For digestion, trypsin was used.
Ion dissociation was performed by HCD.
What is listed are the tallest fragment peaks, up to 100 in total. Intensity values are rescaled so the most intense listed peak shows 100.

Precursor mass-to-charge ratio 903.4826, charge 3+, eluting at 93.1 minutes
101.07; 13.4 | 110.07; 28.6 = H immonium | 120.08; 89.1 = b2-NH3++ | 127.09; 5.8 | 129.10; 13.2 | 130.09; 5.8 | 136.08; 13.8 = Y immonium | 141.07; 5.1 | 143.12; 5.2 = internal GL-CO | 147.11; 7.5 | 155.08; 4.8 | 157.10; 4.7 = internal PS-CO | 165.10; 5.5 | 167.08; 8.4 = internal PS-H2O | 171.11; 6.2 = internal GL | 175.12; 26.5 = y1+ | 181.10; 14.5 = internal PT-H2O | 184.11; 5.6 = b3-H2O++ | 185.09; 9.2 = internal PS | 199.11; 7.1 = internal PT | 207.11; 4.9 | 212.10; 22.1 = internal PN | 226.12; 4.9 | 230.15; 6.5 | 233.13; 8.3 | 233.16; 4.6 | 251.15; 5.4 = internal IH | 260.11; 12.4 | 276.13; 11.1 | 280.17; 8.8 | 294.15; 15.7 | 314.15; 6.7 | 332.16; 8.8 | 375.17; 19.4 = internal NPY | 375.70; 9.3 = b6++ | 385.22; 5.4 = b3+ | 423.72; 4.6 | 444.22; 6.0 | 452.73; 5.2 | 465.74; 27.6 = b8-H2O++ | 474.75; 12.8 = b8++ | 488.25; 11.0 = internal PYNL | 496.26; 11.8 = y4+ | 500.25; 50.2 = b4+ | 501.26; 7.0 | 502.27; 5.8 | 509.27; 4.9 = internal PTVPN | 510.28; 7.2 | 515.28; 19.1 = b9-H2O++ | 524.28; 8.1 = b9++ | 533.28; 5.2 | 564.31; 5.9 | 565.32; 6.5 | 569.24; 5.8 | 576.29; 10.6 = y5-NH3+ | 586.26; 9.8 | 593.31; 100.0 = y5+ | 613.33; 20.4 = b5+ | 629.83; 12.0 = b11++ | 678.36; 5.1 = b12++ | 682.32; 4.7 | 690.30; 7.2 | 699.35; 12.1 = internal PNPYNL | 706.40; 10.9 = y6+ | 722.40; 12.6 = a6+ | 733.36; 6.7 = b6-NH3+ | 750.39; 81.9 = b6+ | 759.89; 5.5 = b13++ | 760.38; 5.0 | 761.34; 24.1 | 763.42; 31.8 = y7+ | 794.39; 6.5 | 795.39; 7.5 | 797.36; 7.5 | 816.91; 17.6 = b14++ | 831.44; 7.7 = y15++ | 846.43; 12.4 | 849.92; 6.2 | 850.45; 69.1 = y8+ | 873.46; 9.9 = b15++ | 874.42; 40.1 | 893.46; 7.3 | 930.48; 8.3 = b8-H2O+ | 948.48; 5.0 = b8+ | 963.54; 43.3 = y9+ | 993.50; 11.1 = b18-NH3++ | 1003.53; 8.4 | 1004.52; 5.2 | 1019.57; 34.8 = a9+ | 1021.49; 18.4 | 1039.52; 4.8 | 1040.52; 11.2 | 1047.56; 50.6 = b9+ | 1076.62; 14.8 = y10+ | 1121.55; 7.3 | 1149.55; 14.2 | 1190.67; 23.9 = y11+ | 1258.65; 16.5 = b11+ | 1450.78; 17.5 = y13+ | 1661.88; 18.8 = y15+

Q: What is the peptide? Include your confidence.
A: RVEDIHPTVPNPYNLLSGLPPSHR
Confidence in the match: 99%